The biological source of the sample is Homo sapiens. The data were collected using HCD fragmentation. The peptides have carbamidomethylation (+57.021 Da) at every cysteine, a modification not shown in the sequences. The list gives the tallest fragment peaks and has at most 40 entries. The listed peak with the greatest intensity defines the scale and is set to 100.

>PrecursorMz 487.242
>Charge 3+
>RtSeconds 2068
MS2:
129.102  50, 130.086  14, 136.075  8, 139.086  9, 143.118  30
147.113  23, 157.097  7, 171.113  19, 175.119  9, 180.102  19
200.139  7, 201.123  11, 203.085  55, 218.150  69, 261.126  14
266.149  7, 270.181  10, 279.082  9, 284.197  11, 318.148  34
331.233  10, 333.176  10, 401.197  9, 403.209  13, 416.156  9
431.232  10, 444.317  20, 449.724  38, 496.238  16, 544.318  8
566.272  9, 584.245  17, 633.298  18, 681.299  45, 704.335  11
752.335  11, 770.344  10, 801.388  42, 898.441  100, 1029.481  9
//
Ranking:
- LGLM[Oxidation]MPPAHYDAK 98%
Elemental formula: C65H102N16O18S2
Bond coverage: 11 of 12
Protein match: Annexin A6 (ANXA6, P08133)
Protein positions: 430-442
Precursor neutral mass: 1458.704 Da
Explained peaks: 129.102 [y1-H2O+], 130.086 [y1-NH3+], 136.075 [imm. Y], 143.118 [a2+], 147.113 [y1+], 171.113 [b2+], 200.139 [y2-H2O+], 201.123 [y2-NH3+], 218.150 [y2+], 261.126 [internal LM[Oxidation]], 266.149 [internal PPA], 279.082 [internal M[Oxidation]M], 284.197 [b3+], 318.148 [internal GLM[Oxidation]], 333.176 [y3+], 401.197 [y7++], 403.209 [internal PPAH], 416.156 [internal HYD], 431.232 [b4+], 449.724 [y8++], 496.238 [y4+], 566.272 [internal PPAHY], 584.245 [internal PAHYD], 633.298 [y5+], 681.299 [internal PPAHYD], 704.335 [y6+], 801.388 [y7+], 898.441 [y8+], 1029.481 [y9+]